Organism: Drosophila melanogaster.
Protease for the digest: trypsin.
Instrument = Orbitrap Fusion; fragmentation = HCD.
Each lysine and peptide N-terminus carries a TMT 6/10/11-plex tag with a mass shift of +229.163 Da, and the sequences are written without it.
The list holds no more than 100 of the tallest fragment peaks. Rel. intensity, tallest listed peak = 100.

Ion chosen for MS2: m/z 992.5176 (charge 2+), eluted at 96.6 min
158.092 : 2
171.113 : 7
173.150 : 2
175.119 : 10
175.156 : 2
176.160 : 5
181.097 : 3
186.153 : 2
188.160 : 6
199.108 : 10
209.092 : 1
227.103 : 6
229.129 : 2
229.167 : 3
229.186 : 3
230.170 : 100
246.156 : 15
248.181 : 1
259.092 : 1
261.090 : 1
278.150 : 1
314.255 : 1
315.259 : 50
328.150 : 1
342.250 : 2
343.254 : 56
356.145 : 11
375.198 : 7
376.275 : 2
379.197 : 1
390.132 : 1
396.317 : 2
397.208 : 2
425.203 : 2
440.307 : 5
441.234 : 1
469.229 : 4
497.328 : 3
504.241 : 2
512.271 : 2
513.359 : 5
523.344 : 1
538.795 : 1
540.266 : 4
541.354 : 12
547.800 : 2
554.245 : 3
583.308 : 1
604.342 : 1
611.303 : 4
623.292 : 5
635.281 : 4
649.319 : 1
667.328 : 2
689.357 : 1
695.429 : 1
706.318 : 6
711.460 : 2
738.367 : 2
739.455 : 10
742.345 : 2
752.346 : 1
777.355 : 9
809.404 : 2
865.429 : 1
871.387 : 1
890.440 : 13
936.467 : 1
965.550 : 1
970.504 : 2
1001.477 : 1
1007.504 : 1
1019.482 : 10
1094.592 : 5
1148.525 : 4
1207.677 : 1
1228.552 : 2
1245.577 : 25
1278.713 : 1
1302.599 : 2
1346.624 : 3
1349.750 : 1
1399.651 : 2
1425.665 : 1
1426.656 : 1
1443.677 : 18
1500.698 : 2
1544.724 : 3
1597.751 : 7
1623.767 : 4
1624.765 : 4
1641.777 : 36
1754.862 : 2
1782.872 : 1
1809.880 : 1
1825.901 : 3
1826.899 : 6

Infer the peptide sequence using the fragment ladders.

Precursor neutral mass is 1983.021 Da (m/z 992.5176, charge state 2+).

The y ladder begins at 19.018 (water plus a proton) and is read from the C-terminus:
y1 175.119: +156.101 = R
y2 246.156: +71.037 = A
y3 375.198: +129.042 = E
y4 504.241: +129.043 = E
y5 635.281: +131.040 = M
y6 706.318: +71.037 = A
y7 777.355: +71.037 = A
y8 890.440: +113.085 = L/I
y9 1019.482: +129.042 = E
y10 1148.525: +129.043 = E
y11 1245.577: +97.052 = P
y12 1346.624: +101.047 = T
y13 1443.677: +97.053 = P
y14 1544.724: +101.047 = T
y15 1641.777: +97.053 = P
Going from the last y ion to the whole peptide (MH+): 342.25 = L/I with the terminal +229.16

Stepping through the b ions from the N-terminus, beginning from a proton (1.007):
b1 343.254: +342.247 = L/I with the terminal +229.16
b2 440.307: +97.053 = P
b3 541.354: +101.047 = T
b5 739.455: +198.101 = maybe P + T; order not shown
b7 965.550: +226.095 = maybe E + P; order not shown
b8 1094.592: +129.042 = E
b9 1207.677: +113.085 = L/I
b10 1278.713: +71.036 = A
b11 1349.750: +71.037 = A

The peptide matched here is LPTPTPEELAAMEEAR; its mass is calculated as 1983.019 Da. Caveat: nothing in these steps tells L from I.

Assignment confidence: 0.99
Annotation:
175.119,y(1)
246.156,y(2)
375.198,y(3)
504.241,y(4)
635.281,y(5)
706.318,y(6)
777.355,y(7)
890.440,y(8)
1019.482,y(9)
1148.525,y(10)
1245.577,y(11)
623.292,y(11)++
1346.624,y(12)
1443.677,y(13)
1544.724,y(14)
1641.777,y(15)
343.254,b(1)
440.307,b(2)
541.354,b(3)
739.455,b(5)
965.550,b(7)
1094.592,b(8)
1207.677,b(9)
1278.713,b(10)
1349.750,b(11)
158.092,y(1)-NH3
229.129,y(2)-NH3
1001.477,y(9)-H2O
1228.552,y(11)-NH3
1425.665,y(13)-H2O
1426.656,y(13)-NH3
1623.767,y(15)-H2O
1624.765,y(15)-NH3
523.344,b(3)-H2O
315.259,a(1)
513.359,a(3)
711.460,a(5)
171.113,int PT-CO
181.097,int PT-H2O
199.108,int PT
209.092,int PE-H2O
227.103,int PE
259.092,int EE
261.090,int ME
328.150,int TPE
356.145,int PEE
390.132,int MEE
397.208,int PTPT
425.203,int PTPE
469.229,int PEEL
540.266,int PEELA
554.245,int PTPEE
611.303,int PEELAA
667.328,int PTPEEL
230.170,cleaved tag